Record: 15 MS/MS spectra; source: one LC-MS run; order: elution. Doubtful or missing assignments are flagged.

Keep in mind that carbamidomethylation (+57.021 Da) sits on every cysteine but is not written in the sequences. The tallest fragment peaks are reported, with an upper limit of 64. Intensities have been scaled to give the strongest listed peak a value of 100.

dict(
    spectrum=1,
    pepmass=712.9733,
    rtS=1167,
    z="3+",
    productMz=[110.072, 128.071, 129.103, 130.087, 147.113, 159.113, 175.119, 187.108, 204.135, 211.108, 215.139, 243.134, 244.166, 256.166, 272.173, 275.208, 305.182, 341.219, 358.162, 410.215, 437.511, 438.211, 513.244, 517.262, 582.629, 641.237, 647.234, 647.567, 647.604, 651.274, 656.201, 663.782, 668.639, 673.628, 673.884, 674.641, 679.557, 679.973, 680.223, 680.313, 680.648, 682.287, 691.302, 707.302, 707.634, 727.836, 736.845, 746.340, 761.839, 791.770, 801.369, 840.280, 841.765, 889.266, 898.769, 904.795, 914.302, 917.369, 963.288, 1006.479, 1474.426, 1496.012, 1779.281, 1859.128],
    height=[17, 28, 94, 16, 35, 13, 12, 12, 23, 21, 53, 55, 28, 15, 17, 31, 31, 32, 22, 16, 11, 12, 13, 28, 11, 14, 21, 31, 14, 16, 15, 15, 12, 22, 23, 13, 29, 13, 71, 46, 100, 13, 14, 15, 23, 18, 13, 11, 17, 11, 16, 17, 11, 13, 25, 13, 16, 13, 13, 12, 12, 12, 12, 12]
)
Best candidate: SVNHETSGGRPMAES[+79.9663]PDTGK, probability 0.90
Elemental formula: C82H134N27O36PS
Cleavages seen: 7 of 19
Measured neutral mass: 2135.898 Da
Order not fixed by the main ion series: S1-V2, N3-H4, E5-R10, P11-S15, P16-D17
Fragment matches: 110.072 [immonium H] | 129.103 [y1-H2O] | 130.087 [y1-NH3] | 147.113 [y1] | 159.113 [a2] | 187.108 [b2] | 204.135 [y2] | 305.182 [y3] | 410.215 [a4] | 438.211 [b4] | 513.244 [b10++] | 517.262 [y5] | 651.274 [b6-NH3] | 680.313 [prec-H3PO4+++] | 680.648 [prec-H3PO4+++ iso1] | 707.302 [prec-NH3+++] | 707.634 [prec-NH3+++ iso1] | 736.845 [y15-H3PO4++] | 761.839 [b15-H3PO4++] | 801.369 [y16-H3PO4++]

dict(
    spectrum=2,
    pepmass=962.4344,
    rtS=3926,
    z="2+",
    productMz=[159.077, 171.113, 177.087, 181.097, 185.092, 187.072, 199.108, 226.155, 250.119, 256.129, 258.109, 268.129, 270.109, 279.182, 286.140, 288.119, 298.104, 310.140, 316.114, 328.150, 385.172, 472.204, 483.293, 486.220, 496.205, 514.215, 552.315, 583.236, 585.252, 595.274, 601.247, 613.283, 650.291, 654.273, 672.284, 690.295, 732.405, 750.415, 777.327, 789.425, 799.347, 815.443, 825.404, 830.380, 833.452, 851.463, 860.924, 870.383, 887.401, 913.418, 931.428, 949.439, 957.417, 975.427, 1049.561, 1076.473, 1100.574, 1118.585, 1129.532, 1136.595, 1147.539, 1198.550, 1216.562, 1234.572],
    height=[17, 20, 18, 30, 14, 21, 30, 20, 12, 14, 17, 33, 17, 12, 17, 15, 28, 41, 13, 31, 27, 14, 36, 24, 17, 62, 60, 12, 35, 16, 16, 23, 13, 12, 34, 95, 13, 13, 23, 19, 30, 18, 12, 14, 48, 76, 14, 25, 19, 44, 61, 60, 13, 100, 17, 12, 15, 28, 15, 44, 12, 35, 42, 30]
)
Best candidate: KPASVS[+79.9663]PTTPTSPTEGEAS, probability 0.98
Elemental formula: C77H127N20O35P
Cleavages seen: 8 of 18
Measured neutral mass: 1922.854 Da
Order not fixed by the main ion series: K1-P2, A3-V5, P7-T8, P10-T11, P13-E17, A18-S19
Fragment matches: 159.077 [y2-H2O] | 171.113 [int. PT-CO] | 177.087 [y2] | 181.097 [int. PT-H2O] | 185.092 [int. SP] | 187.072 [int. EG] | 199.108 [int. PT] | 226.155 [b2] | 256.129 [int. PAS] | 258.109 [int. GEA] | 268.129 [int. PTS-H2O] | 279.182 [b3-H2O] | 286.140 [int. PTS] | 288.119 [y3-H2O] | 298.104 [int. EGE-H2O] | 310.140 [int. PTE-H2O] | 316.114 [int. EGE] | 328.150 [int. PTE] | 385.172 [int. PTEG] | 483.293 [b5] | 514.215 [int. PTEGE] | 552.315 [b6-H3PO4] | 585.252 [int. PTEGEA] | 613.283 [int. PTSPTE] | 650.291 [b6] | 672.284 [y7-H2O] | 690.295 [y7] | 750.415 [b8-H3PO4] | 777.327 [y8] | 825.404 [b17-H3PO4++] | 830.380 [b8-H2O] | 851.463 [b9-H3PO4] | 860.924 [b18-H3PO4++] | 931.428 [b9-H2O] | 949.439 [b9] | 957.417 [y10-H2O] | 975.427 [y10] | 1049.561 [b11-H3PO4] | 1076.473 [y11] | 1129.532 [b11-H2O] | 1136.595 [b12-H3PO4] | 1147.539 [b11] | 1216.562 [b12-H2O] | 1234.572 [b12]

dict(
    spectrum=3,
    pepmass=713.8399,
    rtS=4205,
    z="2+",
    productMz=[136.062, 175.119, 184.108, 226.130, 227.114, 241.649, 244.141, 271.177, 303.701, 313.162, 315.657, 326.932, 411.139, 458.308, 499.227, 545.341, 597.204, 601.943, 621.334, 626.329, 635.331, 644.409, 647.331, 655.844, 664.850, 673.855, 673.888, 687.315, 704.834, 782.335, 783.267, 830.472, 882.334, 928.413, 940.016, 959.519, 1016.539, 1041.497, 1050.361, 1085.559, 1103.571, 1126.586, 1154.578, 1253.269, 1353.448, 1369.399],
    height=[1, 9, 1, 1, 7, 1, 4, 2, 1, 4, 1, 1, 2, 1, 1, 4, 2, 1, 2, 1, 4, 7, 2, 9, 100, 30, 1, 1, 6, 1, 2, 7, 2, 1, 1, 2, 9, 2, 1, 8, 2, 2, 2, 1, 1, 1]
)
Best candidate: SRS[+79.9663]GEGEVSGLLR, probability 0.98
Elemental formula: C54H96N19O24P
Cleavages seen: 8 of 12
Measured neutral mass: 1425.665 Da
Order not fixed by the main ion series: S1-R2, G6-E7, G10-L12
Fragment matches: 175.119 [y1] | 226.130 [b2-H2O] | 227.114 [b2-NH3] | 244.141 [b2] | 271.177 [y2-NH3] | 313.162 [b3-H3PO4] | 411.139 [b3] | 458.308 [y4] | 499.227 [b5-H3PO4] | 545.341 [y5] | 597.204 [b5] | 621.334 [y12-H3PO4++] | 644.409 [y6] | 664.850 [prec-H3PO4++] | 704.834 [prec-H2O++] | 783.267 [b7] | 830.472 [y8] | 882.334 [b8] | 928.413 [b10-H3PO4] | 959.519 [y9] | 1016.539 [y10] | 1041.497 [b11-H3PO4] | 1085.559 [y11-H3PO4] | 1154.578 [b12-H3PO4]

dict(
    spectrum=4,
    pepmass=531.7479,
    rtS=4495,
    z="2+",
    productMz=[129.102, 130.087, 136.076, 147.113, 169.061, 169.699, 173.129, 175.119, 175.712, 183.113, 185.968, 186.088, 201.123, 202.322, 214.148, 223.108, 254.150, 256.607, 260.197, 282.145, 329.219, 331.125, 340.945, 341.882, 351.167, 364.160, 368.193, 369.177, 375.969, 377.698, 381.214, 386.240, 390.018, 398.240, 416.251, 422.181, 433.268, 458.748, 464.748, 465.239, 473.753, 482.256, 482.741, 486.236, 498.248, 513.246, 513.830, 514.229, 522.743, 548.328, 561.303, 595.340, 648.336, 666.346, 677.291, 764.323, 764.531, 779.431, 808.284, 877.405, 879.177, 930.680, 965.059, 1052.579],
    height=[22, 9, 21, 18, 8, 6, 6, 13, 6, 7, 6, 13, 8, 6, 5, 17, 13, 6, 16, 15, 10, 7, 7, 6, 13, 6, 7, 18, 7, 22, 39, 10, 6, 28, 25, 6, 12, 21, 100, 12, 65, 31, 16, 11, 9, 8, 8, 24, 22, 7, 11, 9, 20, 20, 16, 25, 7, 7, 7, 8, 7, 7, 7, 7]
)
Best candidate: QGLSYSS[+79.9663]LK, probability 0.90; QGLSYS[+79.9663]SLK, probability 0.10
The fragments leave the site open.
Elemental formula: C43H72N11O18P
Cleavages seen: 6 of 8
Measured neutral mass: 1061.481 Da
Order not fixed by the main ion series: Q1-G2, S6-S7
Fragment matches (top candidate): 129.102 [y1-H2O] | 130.087 [y1-NH3] | 136.076 [immonium Y] | 147.113 [y1] | 169.061 [b2-NH3] | 186.088 [b2] | 260.197 [y2] | 282.145 [b3-NH3] | 329.219 [y3-H3PO4] | 368.193 [b4-H2O] | 369.177 [b4-NH3] | 416.251 [y4-H3PO4] | 514.229 [y4] | 522.743 [prec-H2O++] | 666.346 [y6-H3PO4] | 677.291 [y5] | 764.323 [y6] | 779.431 [y7-H3PO4] | 877.405 [y7]

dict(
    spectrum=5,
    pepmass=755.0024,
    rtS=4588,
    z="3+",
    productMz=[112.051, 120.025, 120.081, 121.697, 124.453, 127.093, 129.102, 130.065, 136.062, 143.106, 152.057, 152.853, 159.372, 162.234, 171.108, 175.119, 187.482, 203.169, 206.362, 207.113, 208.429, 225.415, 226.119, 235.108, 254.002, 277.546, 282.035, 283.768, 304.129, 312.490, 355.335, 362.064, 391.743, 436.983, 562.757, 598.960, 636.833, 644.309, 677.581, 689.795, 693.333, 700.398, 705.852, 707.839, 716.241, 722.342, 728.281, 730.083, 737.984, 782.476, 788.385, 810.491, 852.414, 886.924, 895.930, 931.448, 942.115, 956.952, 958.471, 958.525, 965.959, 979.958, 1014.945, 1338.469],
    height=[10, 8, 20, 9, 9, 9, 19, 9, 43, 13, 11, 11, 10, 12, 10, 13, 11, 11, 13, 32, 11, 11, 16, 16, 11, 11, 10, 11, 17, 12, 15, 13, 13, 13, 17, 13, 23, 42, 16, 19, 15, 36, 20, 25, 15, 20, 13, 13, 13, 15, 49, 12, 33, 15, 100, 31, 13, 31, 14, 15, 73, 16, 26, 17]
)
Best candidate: SFS[+79.9663]ASQSTDREEASPVTEVR, probability 0.85
Elemental formula: C89H144N27O40P
Cleavages seen: 8 of 19
Measured neutral mass: 2261.985 Da
Order not fixed by the main ion series: S1-F2, S7-D9, R10-S14, P15-V19
Fragment matches: 120.081 [immonium F] | 175.119 [y1] | 207.113 [a2] | 235.108 [b2] | 304.129 [b3-H3PO4] | 636.833 [y11++] | 689.795 [b13-H3PO4++] | 700.398 [y6] | 722.342 [prec-H3PO4+++] | 788.385 [y14++] | 852.414 [y15++] | 886.924 [y16-H2O++] | 895.930 [y16++] | 931.448 [y17++] | 965.959 [y18-H3PO4++] | 1014.945 [y18++]

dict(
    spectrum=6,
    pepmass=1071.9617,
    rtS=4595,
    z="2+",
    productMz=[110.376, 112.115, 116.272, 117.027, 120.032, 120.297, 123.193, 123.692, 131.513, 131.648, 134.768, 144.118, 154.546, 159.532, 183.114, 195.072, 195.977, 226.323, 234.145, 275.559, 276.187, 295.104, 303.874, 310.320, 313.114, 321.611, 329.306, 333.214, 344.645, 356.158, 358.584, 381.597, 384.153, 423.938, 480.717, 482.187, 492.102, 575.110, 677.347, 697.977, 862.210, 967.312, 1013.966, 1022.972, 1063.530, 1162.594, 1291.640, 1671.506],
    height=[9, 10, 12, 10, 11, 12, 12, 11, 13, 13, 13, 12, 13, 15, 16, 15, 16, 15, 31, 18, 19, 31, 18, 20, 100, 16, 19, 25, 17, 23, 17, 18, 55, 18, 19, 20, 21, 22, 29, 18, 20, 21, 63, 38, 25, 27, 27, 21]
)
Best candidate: [-17.0265]-QSNASS[+79.9663]DVEVEEKETNVSK, probability 0.65; [-17.0265]-QSNAS[+79.9663]SDVEVEEKETNVSK, probability 0.20
The fragments leave the site open.
Measured neutral mass: 2141.909 Da
Fragment matches (top candidate): 234.145 [y2] | 295.104 [b3-H2O] | 313.114 [b3] | 333.214 [y3] | 356.158 [a4] | 384.153 [b4] | 677.347 [y6] | 1022.972 [prec-H3PO4++] | 1063.530 [y9] | 1162.594 [y10] | 1291.640 [y11]

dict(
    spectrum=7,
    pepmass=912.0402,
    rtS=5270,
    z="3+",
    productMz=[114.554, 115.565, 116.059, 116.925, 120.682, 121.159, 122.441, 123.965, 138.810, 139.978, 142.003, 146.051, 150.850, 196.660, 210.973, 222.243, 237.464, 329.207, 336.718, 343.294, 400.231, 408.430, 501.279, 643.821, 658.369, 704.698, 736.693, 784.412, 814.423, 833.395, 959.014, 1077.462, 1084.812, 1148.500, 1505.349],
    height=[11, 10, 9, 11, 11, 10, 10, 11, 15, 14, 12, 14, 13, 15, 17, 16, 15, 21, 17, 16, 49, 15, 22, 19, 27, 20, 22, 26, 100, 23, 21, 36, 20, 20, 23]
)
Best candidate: S[+79.9663]GT[+79.9663]PPRPGSVTNM[+15.9949]QADECTATPQR, probability 0.20; SGT[+79.9663]PPRPGS[+79.9663]VTNM[+15.9949]QADECTATPQR, probability 0.15; SGT[+79.9663]PPRPGSVT[+79.9663]NM[+15.9949]QADECTATPQR, probability 0.10; S[+79.9663]GTPPRPGS[+79.9663]VTNM[+15.9949]QADECTATPQR, probability 0.05
The fragments leave the site open.
Measured neutral mass: 2733.099 Da
Fragment matches (top candidate): 400.231 [y3] | 501.279 [y4] | 833.395 [y7] | 1077.462 [y9] | 1148.500 [y10]

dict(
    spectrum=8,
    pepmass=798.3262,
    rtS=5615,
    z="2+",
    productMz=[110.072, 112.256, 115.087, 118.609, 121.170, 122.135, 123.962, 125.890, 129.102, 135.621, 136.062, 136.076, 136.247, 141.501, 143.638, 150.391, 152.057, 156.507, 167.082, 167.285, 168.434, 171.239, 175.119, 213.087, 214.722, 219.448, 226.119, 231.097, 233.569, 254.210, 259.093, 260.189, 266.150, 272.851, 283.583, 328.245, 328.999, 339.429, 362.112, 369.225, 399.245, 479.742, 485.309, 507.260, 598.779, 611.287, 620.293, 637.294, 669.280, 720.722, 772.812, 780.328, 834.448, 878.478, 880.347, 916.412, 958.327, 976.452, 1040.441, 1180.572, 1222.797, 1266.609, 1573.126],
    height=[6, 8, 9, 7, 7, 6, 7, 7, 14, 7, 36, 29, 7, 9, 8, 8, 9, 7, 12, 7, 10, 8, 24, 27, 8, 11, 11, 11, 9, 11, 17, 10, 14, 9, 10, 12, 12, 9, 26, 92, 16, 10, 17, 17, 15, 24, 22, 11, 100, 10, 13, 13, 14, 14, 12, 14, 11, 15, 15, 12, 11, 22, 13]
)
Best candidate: EEPPS[+79.9663]PVETT[+79.9663]PPR, probability 0.75; EEPPS[+79.9663]PVET[+79.9663]TPPR, probability 0.15
The fragments leave the site open.
Measured neutral mass: 1594.638 Da
Fragment matches (top candidate): 175.119 [y1] | 231.097 [a2] | 259.093 [b2] | 362.112 [int. PPS[+79.9663]] | 369.225 [y3] | 620.293 [y11-H3PO4++] | 669.280 [y11++] | 780.328 [y6] | 878.478 [y8-H3PO4] | 976.452 [y8]

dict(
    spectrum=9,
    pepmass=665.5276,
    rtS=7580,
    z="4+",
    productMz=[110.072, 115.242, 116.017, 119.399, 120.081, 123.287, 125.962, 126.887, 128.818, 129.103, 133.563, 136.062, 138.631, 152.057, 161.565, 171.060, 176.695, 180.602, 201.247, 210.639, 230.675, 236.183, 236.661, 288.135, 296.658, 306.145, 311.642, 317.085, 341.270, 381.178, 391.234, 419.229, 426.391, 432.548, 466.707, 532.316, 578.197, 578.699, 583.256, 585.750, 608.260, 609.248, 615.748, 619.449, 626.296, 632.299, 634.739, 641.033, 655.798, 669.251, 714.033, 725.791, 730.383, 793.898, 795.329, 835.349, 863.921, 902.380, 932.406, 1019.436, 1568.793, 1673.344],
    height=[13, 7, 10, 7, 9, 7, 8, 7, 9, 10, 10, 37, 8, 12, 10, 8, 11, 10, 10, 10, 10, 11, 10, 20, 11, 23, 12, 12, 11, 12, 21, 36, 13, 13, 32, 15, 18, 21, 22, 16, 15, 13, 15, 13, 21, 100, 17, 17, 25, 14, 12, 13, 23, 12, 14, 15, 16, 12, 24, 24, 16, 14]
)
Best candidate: RS[+79.9663]TS[+79.9663]PHDVDLCLVSPCEFSHR, probability 0.55; RST[+79.9663]S[+79.9663]PHDVDLCLVSPCEFSHR, probability 0.25; RS[+79.9663]T[+79.9663]SPHDVDLCLVSPCEFSHR, probability 0.05
The fragments leave the site open.
Measured neutral mass: 2658.081 Da
Fragment matches (top candidate): 110.072 [immonium H] | 120.081 [immonium F] | 466.707 [y7++] | 578.197 [b9++] | 578.699 [b9++ iso1] | 585.750 [b10-H3PO4++] | 634.739 [b10++] | 641.033 [prec-H3PO4++++] | 835.349 [y6] | 932.406 [y7] | 1019.436 [y8]

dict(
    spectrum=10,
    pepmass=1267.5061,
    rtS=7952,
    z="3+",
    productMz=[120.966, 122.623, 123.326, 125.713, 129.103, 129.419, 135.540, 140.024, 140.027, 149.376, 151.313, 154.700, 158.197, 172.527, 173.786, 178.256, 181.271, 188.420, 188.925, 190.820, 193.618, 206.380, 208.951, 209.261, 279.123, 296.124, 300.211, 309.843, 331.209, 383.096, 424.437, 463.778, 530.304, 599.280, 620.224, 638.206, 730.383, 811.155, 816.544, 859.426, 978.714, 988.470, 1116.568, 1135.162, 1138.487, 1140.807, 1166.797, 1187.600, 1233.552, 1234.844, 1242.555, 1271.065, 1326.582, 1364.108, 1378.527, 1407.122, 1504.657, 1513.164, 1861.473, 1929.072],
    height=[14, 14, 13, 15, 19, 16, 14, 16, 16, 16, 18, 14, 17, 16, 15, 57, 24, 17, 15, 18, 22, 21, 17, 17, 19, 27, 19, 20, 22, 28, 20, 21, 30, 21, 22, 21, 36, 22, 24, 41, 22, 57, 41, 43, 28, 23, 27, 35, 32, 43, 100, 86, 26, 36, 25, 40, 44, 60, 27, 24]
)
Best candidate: NST[+79.9663]PS[+79.9663]EPDSGQGPPAEEEEGEEEAAKEEAEAQGVR, probability 0.35; NS[+79.9663]T[+79.9663]PSEPDSGQGPPAEEEEGEEEAAKEEAEAQGVR, probability 0.25; NS[+79.9663]TPS[+79.9663]EPDSGQGPPAEEEEGEEEAAKEEAEAQGVR, probability 0.25
The fragments leave the site open.
Measured neutral mass: 3799.496 Da
Fragment matches (top candidate): 331.209 [y3] | 383.096 [b3] | 530.304 [y5] | 730.383 [y7] | 859.426 [y8] | 988.470 [y9] | 1116.568 [y10] | 1187.600 [y11] | 1233.552 [y23-H2O++] | 1234.844 [prec-H3PO4+++] | 1242.555 [y23++] | 1271.065 [y24++] | 1326.582 [y25-NH3++] | 1407.122 [y27++] | 1504.657 [y29-NH3++] | 1513.164 [y29++]

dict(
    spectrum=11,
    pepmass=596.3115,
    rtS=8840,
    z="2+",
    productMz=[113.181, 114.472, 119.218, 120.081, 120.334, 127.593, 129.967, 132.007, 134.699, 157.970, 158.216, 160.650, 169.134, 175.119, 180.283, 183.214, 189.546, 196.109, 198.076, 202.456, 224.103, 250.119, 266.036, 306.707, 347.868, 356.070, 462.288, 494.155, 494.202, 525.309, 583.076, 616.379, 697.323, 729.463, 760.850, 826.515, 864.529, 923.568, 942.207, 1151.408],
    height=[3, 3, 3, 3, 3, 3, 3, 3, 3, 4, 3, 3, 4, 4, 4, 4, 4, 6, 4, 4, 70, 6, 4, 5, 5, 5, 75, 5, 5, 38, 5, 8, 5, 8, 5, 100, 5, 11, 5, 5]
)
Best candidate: S[+79.9663]TPPLQLLSR, probability 0.55; ST[+79.9663]PPLQLLSR, probability 0.40
The fragments leave the site open.
Measured neutral mass: 1190.608 Da
Fragment matches (top candidate): 175.119 [y1] | 462.288 [y8++] | 616.379 [y5] | 729.463 [y6] | 826.515 [y7] | 923.568 [y8]

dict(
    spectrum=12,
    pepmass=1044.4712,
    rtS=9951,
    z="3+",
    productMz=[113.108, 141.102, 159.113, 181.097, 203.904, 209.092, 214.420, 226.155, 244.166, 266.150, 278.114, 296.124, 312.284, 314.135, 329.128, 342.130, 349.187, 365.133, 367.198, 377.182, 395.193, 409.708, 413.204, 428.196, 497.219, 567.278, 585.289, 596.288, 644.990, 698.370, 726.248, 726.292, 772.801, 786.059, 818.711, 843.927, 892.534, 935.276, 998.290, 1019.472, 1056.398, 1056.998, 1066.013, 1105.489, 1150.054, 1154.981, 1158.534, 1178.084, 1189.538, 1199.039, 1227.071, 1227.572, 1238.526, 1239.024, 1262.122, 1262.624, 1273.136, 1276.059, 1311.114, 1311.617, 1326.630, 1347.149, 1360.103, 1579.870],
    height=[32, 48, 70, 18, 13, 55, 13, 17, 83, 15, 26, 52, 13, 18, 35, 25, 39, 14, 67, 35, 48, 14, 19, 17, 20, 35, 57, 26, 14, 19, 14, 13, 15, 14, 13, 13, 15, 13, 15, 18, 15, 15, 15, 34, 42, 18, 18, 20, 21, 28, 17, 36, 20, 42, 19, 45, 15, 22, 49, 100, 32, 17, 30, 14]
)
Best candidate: EPSVPAPCAVSAAFERS[+79.9663]PS[+79.9663]PVHLPEDPK, probability 0.40; EPSVPAPCAVS[+79.9663]AAFERS[+79.9663]PSPVHLPEDPK, probability 0.10; EPSVPAPCAVS[+79.9663]AAFERSPS[+79.9663]PVHLPEDPK, probability 0.10
The fragments leave the site open.
Measured neutral mass: 3130.392 Da
Fragment matches (top candidate): 209.092 [b2-H2O] | 226.155 [y2-H2O] | 244.166 [y2] | 266.150 [int. PAP] | 296.124 [b3-H2O] | 314.135 [b3] | 329.128 [int. APC] | 342.130 [int. PED] | 377.182 [int. SAAF] | 395.193 [b4-H2O] | 409.708 [y7-NH3++] | 413.204 [b4] | 428.196 [int. PCAV] | 497.219 [int. PAPCA] | 567.278 [y5-H2O] | 585.289 [y5] | 596.288 [int. PAPCAV] | 698.370 [y6] | 1227.071 [y22-H3PO4++] | 1227.572 [y22-H3PO4++ iso1] | 1276.059 [y22++] | 1311.114 [y24-H3PO4++] | 1311.617 [y24-H3PO4++ iso1] | 1360.103 [y24++]

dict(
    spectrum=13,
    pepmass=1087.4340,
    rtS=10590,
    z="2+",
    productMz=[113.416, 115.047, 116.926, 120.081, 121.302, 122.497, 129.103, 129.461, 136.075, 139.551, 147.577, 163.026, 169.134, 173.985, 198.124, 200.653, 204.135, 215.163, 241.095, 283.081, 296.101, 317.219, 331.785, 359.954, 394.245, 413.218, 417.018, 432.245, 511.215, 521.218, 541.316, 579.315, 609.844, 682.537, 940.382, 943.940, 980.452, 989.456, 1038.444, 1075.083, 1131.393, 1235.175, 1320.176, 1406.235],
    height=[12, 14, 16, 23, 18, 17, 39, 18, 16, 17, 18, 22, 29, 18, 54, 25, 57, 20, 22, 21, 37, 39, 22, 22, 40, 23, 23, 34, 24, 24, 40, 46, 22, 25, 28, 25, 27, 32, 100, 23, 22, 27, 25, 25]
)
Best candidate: KS[+79.9663]PVFSDEDS[+79.9663]DLDFDIGK, probability 0.50; KS[+79.9663]PVFS[+79.9663]DEDSDLDFDIGK, probability 0.40
The fragments leave the site open.
Measured neutral mass: 2172.853 Da
Fragment matches (top candidate): 120.081 [immonium F] | 129.103 [y1-H2O] | 198.124 [b2-H3PO4] | 204.135 [y2] | 296.101 [b2] | 317.219 [y3] | 394.245 [b4-H3PO4] | 432.245 [y4] | 541.316 [b5-H3PO4] | 579.315 [y5] | 1038.444 [prec-H3PO4++]

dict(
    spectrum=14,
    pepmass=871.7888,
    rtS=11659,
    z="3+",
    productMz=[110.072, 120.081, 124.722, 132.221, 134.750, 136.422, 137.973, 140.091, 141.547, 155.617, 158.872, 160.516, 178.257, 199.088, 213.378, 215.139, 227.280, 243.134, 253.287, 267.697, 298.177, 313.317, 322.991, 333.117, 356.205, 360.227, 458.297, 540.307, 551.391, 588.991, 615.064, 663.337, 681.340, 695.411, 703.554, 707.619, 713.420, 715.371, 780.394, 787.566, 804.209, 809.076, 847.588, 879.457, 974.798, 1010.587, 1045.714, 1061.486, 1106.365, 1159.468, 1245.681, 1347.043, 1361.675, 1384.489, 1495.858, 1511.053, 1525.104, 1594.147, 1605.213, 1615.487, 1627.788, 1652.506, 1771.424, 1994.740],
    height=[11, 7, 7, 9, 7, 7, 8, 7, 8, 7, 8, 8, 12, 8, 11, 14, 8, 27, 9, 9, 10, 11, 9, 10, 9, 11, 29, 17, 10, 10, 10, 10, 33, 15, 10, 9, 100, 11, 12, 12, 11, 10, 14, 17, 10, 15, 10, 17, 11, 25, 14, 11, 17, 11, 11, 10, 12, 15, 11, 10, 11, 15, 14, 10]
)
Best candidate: IEIPVTPTSQSVPSS[+79.9663]PSIPGTPTLK, probability 0.85
Elemental formula: C113H190N27O41P
Cleavages seen: 5 of 24
Measured neutral mass: 2612.345 Da
Order not fixed by the main ion series: I1-E2, I3-V12, P13-S15, P16-I18, P19-T21, P22-K25
Fragment matches: 215.139 [a2] | 243.134 [b2] | 298.177 [int. PVT] | 458.297 [y4] | 540.307 [y11-H3PO4++] | 681.340 [y13++] | 695.411 [y7-H2O] | 713.420 [y7] | 1010.587 [y10] | 1361.675 [y13]

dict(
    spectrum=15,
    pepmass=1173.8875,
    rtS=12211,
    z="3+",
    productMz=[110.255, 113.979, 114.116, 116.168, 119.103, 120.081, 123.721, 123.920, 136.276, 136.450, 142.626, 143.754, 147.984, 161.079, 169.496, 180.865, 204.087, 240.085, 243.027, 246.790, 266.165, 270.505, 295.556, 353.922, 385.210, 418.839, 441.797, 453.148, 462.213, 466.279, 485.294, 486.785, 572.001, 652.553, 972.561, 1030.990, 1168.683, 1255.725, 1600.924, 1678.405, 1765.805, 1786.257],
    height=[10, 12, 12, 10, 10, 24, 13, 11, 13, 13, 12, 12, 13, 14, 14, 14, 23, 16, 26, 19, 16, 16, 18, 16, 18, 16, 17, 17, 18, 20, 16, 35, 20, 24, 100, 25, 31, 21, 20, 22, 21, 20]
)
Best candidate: SSFQITSVTTDYEGPGS[+79.9663]PGASDSPVPPALAGPPPR, probability 0.15; S[+79.9663]SFQITSVTTDYEGPGSPGASDSPVPPALAGPPPR, probability 0.15; SSFQITSVTTDY[+79.9663]EGPGSPGASDSPVPPALAGPPPR, probability 0.05; SS[+79.9663]FQITSVTTDYEGPGSPGASDSPVPPALAGPPPR, probability 0.05
The fragments leave the site open.
Measured neutral mass: 3518.641 Da
Fragment matches (top candidate): 120.081 [immonium F] | 466.279 [y4] | 486.785 [y10++] | 972.561 [y10] | 1030.990 [y22++] | 1168.683 [y12] | 1255.725 [y13]

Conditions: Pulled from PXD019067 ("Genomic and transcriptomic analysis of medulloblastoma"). The sample was obtained from Mus musculus. The protease here was trypsin. Acquisition instrument: LTQ Orbitrap Elite.